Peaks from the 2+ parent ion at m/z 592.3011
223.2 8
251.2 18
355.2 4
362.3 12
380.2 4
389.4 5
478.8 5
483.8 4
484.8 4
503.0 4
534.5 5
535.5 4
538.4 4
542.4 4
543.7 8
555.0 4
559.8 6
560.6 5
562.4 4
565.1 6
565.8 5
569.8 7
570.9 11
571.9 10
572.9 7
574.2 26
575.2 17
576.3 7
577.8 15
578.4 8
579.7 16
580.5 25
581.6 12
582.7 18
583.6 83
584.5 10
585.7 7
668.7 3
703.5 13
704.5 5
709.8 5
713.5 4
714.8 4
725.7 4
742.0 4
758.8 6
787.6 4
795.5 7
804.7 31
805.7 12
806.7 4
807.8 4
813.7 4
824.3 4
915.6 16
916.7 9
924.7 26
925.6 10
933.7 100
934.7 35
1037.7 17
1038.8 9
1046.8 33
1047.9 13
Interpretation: HLETGAGEELK 0.99
Elemental formula: C50H82N14O19 | Calculated mass: 1182.5881 Da | Precursor mass error: -0.4 ppm | Backbone bonds with an ion: 8 of 10 | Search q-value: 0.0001 | Order not fixed by the main ion series: A6-E8
Annotated peaks: y3 = 389.4, y7 = 703.5, y8 = 804.7, y9 = 933.7, y10 = 1046.8, b2 = 251.2, b5 = 538.4, b8 = 795.5, b9 = 924.7, b10 = 1037.7, y8-17 = 787.6, y9-18 = 915.6, b3-18 = 362.3, a2 = 223.2, precursor-18^2 = 583.6, y7 isotope = 704.5, y8 isotope = 805.7, y9-18 isotope = 916.7, b9 isotope = 925.6, y9 isotope = 934.7, b10 isotope = 1038.8, y10 isotope = 1047.9

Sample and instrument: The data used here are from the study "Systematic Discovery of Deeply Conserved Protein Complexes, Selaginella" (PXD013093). The biological material was derived from Selaginella moellendorffii. Conditions of this sample: run type: fraction series; material: green tissue; extract: native protein extract, size exclusion chromatography; fraction: SEC fraction 20. The protein sample was treated with trypsin for digestion. The mass spectrometer was Orbitrap Fusion Lumos. Fragment tolerance: 0.5 m/z.